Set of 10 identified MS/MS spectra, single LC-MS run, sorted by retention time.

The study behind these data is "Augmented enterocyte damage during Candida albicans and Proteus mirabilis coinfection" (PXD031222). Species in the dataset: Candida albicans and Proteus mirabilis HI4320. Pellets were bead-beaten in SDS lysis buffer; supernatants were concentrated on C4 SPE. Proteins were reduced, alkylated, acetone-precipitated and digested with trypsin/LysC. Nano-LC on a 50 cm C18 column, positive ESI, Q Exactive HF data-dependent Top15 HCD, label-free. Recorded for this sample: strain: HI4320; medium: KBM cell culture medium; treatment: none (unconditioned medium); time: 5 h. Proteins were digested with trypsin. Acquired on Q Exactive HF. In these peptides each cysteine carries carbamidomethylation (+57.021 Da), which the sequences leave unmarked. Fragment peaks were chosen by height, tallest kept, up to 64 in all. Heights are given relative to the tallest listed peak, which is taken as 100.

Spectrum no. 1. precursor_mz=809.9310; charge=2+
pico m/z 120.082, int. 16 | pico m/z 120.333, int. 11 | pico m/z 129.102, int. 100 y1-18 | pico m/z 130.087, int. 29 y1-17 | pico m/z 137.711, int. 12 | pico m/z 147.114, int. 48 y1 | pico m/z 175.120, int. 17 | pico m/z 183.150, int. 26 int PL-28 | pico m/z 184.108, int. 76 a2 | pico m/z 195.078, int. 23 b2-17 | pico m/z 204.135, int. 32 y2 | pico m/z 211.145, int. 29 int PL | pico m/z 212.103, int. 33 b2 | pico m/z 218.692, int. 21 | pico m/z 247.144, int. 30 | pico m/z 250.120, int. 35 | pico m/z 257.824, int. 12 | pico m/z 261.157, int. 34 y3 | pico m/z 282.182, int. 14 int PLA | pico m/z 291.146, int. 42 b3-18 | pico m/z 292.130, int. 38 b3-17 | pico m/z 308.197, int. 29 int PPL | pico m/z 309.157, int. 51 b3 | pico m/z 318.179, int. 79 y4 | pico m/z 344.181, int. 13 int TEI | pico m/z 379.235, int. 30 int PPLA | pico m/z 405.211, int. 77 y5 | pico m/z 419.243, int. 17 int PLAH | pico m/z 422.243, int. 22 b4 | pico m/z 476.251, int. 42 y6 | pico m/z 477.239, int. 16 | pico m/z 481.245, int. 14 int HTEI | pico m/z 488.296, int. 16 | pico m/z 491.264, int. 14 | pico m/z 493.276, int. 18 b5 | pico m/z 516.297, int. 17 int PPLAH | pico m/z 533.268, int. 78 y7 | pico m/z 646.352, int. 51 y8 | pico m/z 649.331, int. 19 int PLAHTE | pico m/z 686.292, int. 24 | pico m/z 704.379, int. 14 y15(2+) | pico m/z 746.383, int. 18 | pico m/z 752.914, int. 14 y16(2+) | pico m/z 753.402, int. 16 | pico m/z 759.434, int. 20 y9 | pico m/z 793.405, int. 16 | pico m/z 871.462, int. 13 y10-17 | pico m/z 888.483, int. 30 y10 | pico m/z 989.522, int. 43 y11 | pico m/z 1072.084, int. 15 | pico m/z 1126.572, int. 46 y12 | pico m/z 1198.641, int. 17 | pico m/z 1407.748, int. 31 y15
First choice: NPPLAHTEILGASGGGK
Posterior probability: 99%
Theoretical neutral mass: 1617.8475 Da
Bonds covered: 16 of 16
From protein: Conjugal transfer protein (pilX4, B1VJ47)

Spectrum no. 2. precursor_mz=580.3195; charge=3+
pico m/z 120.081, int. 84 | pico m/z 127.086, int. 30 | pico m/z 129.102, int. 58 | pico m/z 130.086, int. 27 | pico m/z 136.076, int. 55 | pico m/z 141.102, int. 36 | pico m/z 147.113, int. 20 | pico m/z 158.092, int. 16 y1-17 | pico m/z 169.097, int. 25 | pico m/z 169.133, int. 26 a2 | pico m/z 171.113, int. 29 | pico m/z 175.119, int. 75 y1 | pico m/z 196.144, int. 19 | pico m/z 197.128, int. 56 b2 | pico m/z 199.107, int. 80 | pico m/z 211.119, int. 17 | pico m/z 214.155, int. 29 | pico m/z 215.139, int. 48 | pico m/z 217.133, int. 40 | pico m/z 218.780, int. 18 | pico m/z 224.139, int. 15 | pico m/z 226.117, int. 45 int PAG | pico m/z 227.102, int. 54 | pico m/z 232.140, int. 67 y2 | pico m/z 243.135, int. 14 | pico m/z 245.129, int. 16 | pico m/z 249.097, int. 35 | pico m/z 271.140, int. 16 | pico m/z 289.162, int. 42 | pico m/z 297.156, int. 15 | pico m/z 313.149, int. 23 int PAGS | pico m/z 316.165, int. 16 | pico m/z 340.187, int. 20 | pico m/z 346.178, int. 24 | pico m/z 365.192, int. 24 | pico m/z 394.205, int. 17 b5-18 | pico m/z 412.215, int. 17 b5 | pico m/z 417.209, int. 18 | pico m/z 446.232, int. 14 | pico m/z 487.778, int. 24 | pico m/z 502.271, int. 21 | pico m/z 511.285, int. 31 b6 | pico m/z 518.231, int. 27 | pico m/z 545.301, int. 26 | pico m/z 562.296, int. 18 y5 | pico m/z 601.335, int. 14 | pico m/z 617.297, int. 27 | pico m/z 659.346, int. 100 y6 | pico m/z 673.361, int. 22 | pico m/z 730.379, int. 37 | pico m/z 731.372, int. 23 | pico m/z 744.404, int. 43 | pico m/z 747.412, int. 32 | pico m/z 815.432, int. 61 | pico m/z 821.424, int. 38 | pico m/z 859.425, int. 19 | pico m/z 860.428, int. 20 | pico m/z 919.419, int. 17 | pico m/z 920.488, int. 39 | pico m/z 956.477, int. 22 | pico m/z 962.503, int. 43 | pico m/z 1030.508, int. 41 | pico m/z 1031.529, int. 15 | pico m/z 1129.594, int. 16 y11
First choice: VPAGSVVVSGNLPSKDGR
Posterior probability: 99%
Theoretical neutral mass: 1737.9373 Da
Bonds covered: 8 of 17
From protein: 2,3,4,5-tetrahydropyridine-2,6-dicarboxylate N-succinyltransferase (dapD, B4F2D6)

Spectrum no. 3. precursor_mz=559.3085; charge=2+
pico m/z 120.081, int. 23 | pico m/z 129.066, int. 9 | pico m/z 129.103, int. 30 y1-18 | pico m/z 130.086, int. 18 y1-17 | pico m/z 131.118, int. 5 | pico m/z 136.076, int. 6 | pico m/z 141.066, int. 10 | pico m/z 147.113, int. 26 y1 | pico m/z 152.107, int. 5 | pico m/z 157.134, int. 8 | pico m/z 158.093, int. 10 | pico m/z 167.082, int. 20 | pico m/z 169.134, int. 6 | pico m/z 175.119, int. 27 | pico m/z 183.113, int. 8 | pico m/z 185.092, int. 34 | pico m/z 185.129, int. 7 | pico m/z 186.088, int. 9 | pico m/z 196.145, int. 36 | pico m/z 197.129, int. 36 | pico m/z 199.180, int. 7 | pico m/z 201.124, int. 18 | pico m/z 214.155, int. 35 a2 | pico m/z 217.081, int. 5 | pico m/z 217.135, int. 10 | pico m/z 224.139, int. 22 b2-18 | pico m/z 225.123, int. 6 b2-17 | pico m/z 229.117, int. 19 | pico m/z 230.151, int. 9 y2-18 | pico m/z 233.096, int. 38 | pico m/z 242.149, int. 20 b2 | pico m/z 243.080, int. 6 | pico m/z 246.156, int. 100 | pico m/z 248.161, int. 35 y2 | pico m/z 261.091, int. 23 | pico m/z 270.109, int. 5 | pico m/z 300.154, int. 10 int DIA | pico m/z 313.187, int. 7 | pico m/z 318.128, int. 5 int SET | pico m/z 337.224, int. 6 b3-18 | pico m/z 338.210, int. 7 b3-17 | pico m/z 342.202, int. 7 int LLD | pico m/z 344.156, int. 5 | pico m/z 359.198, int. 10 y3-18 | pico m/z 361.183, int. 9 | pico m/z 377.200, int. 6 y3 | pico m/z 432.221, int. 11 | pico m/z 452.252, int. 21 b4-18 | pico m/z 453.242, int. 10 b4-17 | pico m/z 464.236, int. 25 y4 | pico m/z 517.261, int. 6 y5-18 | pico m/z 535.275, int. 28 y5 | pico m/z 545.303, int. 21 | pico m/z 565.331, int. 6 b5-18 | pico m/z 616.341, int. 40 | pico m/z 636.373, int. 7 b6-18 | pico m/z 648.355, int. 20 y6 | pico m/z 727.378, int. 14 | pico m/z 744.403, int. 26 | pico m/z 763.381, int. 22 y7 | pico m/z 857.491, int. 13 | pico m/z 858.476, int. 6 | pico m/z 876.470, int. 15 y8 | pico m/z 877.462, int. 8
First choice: QLLDIASETK
Posterior probability: 99%
Theoretical neutral mass: 1116.6027 Da
Bonds covered: 8 of 9
From protein: Chaperone protein HscA (hscA, B4EZU4)
Further peaks fit a co-eluting peptide: EMIQALADAR [z=2] - 175.119 [y1], 246.156 [y2], 261.091 [b2], 361.183 [y3], 432.221 [y4], 545.303 [y5], 616.341 [y6], 744.403 [y7], 857.491 [y8]

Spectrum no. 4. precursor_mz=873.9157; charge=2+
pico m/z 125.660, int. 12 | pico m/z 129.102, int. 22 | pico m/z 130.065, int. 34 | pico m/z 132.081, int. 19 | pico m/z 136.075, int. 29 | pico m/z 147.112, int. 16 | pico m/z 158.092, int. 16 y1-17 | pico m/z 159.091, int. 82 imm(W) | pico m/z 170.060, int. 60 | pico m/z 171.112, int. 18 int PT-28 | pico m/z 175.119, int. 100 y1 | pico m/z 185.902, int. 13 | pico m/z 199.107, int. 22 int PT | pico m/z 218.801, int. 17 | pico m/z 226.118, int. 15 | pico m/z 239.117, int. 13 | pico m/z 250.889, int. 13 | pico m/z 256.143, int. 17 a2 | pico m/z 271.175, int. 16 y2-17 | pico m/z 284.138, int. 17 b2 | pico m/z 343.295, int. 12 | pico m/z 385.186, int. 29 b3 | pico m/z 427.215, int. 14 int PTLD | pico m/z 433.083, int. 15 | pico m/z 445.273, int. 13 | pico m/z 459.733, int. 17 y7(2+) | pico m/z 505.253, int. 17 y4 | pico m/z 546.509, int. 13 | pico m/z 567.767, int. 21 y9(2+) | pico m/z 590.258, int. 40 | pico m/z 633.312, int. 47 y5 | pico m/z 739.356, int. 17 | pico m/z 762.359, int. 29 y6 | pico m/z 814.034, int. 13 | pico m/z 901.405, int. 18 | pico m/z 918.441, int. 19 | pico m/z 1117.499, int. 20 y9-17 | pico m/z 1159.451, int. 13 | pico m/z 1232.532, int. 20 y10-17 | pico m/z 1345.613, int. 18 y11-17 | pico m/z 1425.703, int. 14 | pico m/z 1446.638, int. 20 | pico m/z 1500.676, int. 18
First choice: WPTLDTDREQGCIR
Posterior probability: 99%
Theoretical neutral mass: 1745.8155 Da
Bonds covered: 8 of 13
From protein: Dihydroxy-acid dehydratase (ilvD, B4F1U3)

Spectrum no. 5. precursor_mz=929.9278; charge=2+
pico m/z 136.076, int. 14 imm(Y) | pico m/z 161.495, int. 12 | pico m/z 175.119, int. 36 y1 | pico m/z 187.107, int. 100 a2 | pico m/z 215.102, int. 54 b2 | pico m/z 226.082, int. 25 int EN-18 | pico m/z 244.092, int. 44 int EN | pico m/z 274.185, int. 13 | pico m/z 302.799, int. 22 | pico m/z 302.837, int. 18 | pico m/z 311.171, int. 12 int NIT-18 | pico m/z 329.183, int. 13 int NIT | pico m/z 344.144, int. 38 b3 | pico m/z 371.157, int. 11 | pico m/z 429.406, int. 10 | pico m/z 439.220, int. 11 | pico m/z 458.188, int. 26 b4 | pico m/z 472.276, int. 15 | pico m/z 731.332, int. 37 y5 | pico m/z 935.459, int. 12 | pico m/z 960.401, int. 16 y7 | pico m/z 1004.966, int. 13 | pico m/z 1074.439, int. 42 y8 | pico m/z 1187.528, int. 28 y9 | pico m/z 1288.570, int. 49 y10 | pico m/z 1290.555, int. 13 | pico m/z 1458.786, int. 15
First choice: DVENITINNDEYTYR
Posterior probability: 99%
Theoretical neutral mass: 1857.8381 Da
Bonds covered: 9 of 14
From protein: Exported protein (PMI1529, B4EXW2)

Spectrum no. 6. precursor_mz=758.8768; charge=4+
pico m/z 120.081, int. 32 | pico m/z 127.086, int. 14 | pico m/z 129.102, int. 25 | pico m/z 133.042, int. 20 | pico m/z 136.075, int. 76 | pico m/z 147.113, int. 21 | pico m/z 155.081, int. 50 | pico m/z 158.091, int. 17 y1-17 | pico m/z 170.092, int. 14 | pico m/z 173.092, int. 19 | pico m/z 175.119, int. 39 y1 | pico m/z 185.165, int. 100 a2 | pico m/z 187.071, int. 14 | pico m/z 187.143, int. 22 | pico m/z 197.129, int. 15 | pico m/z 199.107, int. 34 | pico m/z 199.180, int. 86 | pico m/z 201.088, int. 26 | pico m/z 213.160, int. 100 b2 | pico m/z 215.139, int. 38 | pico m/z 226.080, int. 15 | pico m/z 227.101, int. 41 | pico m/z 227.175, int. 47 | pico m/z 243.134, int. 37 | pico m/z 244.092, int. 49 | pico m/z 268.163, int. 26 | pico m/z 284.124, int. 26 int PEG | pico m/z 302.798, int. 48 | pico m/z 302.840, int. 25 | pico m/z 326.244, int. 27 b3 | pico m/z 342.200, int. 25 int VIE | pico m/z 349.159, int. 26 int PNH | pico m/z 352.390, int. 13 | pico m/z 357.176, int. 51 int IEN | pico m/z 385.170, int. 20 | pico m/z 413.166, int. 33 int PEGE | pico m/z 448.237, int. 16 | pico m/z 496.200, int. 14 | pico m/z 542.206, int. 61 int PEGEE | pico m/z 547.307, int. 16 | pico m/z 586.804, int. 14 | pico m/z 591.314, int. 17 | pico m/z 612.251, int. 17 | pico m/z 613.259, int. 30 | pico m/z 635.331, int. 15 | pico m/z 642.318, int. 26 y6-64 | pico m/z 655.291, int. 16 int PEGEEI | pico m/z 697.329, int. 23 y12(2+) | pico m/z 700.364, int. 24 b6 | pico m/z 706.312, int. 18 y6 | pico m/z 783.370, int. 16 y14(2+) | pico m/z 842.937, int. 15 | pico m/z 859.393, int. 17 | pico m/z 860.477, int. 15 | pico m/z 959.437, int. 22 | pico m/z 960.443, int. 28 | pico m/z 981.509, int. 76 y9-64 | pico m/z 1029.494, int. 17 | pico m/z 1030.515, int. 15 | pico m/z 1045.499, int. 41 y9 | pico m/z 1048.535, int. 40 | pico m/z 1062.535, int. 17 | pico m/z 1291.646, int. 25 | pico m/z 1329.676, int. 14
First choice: LVIENMPEGEEILTAPNHPNKPEM(ox)GTR
Posterior probability: 90%
Theoretical neutral mass: 3031.4743 Da
Bonds covered: 8 of 26
From protein: Glutamine--tRNA ligase (glnS, B4EV71)

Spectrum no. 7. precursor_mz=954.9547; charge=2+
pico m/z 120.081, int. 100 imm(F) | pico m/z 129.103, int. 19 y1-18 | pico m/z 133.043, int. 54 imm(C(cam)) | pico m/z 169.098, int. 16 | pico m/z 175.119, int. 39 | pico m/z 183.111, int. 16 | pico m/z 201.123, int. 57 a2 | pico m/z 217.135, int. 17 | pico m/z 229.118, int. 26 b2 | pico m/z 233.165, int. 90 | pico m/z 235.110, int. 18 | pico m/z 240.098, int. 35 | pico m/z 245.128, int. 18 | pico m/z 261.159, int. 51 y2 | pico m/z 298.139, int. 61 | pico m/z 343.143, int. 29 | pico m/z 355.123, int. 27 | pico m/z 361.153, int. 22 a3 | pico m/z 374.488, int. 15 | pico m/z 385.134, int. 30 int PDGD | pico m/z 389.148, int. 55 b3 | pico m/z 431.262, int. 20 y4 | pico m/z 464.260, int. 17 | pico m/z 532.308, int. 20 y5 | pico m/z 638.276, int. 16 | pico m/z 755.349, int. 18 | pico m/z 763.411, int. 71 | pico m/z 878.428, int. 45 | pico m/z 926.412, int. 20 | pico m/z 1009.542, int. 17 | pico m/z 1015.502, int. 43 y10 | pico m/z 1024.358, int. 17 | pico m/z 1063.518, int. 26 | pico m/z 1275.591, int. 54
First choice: DLCVTFGTPDGDVTAVNK
Posterior probability: 90%
Theoretical neutral mass: 1907.8935 Da
Bonds covered: 6 of 17
From protein: Oligopeptide ABC transporter, ATP-binding protein (oppD, B4EXA7)

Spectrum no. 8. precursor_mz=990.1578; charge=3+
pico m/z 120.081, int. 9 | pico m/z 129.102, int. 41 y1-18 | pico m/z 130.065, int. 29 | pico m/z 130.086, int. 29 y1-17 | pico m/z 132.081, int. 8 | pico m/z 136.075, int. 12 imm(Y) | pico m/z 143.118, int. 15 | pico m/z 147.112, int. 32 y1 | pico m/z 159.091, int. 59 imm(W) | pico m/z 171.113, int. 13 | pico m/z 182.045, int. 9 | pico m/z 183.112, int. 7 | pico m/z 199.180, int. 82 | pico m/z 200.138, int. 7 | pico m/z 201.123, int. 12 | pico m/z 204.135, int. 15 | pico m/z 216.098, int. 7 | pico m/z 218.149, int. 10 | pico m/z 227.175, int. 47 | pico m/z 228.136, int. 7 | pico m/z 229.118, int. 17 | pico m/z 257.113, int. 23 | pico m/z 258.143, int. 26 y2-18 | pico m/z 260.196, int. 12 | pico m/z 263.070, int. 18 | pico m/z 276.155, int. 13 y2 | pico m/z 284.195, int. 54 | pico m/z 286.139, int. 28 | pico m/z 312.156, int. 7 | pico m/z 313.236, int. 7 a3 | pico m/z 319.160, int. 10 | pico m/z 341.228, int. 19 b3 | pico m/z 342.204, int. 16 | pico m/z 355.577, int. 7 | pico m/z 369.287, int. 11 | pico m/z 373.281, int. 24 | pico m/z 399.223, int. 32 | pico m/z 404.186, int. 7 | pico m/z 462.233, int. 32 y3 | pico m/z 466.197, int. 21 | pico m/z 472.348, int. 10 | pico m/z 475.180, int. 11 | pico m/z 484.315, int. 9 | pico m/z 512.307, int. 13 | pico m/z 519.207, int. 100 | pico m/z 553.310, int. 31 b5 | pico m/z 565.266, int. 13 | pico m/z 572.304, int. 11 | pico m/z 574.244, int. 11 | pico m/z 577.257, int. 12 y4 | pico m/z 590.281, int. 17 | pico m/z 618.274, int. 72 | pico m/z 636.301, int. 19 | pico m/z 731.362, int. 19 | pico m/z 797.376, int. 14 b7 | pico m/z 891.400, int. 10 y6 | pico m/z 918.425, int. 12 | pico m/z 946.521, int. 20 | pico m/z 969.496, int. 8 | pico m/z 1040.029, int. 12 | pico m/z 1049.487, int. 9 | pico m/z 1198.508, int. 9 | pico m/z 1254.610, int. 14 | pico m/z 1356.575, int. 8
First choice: ALRPDEDRLTPIHSVYVDQWDWEK
Posterior probability: 90%
Theoretical neutral mass: 2967.4515 Da
Bonds covered: 8 of 23
From protein: Aspartate--ammonia ligase (asnA, B4F0D5)
Further peaks fit a co-eluting peptide: IIGIDLGTTNSCVAVM(ox)DGK [z=2] - 204.135 [y2], 227.175 [b2], 284.195 [b3], 319.160 [y3], 466.197 [y4], 512.307 [b5], 565.266 [y5], 636.301 [y6]

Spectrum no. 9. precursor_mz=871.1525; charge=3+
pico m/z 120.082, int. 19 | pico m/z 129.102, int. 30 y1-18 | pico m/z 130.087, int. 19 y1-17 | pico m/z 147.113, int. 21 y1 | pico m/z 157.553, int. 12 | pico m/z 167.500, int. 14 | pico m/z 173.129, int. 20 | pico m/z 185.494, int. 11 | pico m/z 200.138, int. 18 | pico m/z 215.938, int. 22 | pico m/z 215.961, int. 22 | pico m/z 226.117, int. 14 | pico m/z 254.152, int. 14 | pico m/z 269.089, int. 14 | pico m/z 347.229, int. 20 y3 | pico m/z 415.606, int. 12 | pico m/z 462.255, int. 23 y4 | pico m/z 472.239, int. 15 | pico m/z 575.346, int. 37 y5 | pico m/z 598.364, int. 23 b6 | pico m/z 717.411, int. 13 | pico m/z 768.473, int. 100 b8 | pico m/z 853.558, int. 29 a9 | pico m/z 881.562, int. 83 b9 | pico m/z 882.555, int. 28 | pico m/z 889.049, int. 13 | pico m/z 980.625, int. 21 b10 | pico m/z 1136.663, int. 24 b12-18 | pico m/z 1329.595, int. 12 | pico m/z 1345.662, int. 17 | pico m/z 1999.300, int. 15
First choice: RAVITGLGIVSSIGNNQQEVLDSLK
Posterior probability: 90%
Theoretical neutral mass: 2610.4341 Da
Bonds covered: 8 of 24
From protein: 3-oxoacyl-[acyl-carrier-protein] synthase 1 (fabB, B4EZG2)

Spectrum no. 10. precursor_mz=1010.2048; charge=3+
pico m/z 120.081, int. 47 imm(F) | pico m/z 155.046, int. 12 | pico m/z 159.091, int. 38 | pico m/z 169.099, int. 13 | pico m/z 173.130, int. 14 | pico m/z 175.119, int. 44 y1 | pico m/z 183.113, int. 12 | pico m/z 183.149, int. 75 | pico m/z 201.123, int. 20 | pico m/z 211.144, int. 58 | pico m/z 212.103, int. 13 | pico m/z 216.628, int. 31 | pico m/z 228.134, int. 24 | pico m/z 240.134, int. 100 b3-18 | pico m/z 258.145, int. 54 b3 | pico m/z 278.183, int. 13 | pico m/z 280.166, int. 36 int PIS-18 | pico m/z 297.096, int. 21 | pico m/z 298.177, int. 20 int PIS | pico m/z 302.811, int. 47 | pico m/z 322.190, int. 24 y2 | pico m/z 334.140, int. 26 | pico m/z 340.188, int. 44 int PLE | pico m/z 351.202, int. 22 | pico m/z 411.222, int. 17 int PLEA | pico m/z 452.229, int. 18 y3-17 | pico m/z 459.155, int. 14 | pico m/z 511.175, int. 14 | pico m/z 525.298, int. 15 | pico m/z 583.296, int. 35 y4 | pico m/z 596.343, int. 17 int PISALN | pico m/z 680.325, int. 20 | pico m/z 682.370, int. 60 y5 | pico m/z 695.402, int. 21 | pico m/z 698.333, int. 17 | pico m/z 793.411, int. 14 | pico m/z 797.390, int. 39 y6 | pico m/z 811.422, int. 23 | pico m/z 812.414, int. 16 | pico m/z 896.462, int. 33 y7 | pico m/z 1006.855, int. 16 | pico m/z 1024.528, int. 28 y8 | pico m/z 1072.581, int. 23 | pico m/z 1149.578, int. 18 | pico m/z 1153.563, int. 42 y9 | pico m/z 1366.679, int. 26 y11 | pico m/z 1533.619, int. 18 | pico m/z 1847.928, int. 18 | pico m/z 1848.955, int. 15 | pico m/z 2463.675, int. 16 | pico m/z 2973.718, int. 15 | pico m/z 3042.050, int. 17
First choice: GSLLPLEATEGLPISALNVEQVDVNFFR
Posterior probability: 90%
Theoretical neutral mass: 3027.5917 Da
Bonds covered: 10 of 27
From protein: Alpha-2-macroglobulin (PMI1851, B4EZT9)